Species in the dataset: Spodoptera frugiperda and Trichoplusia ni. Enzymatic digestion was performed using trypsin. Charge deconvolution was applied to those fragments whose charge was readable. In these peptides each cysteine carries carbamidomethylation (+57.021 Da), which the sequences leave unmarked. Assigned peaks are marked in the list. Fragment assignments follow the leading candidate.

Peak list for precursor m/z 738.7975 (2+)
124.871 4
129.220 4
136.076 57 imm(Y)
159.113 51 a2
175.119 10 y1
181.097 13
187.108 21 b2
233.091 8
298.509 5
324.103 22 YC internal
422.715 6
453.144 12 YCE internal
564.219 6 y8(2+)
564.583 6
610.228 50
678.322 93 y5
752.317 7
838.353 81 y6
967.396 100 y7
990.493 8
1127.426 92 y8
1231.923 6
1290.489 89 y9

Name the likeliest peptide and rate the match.
SVYCECPNYER
Match confidence: near certain
Alternative assignments: n/a

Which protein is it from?
DNA ligase (LOC113494405, A0A7E5VJR0, Trichoplusia ni), residues 474 to 484.

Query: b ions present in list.
b2.